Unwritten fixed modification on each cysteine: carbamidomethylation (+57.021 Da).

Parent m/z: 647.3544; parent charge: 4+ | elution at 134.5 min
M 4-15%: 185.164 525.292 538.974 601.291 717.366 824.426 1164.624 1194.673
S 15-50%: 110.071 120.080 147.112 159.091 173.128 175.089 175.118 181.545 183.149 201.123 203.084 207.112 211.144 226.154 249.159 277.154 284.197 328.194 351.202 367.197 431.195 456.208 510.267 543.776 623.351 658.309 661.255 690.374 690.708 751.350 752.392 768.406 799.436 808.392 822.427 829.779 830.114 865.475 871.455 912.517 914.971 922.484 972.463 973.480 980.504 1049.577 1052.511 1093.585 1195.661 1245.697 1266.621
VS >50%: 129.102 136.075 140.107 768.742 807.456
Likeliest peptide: VK(prop)SFPKDDPSK(prop)PVHLTAFLGYK [85%]
Monoisotopic mass: 2585.3894 Da
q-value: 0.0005
Taxon: Homo sapiens
Neutral mass: 2585.388 Da
Assignments:
807.456: y14^2
129.102: y1-H2O
136.075: imm(Y)
768.742: y20^3 13C
284.197: b2
690.708: y18^3 13C
120.080: imm(F)
1245.697: y11
623.351: y11^2
690.374: y18^3
456.208: internal PKDD
799.436: y7
830.114: y21^3 13C
912.517: y8
768.406: y20^3
147.112: y1
110.071: imm(H)
1049.577: y9
367.197: y3
922.484: y16^2
829.779: y21^3
525.292: y9^2

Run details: The study covers Escherichia coli and Homo sapiens. Sample conditions: strain: A549; material: cells; treatment: 4% formaldehyde fixation; dose: 1 mM labeling reagent; time: 30 min labeling; medium: Ham's F-12K with 10% FBS. The protease used was trypsin. Fragmentation by HCD; spectra measured on Orbitrap Eclipse.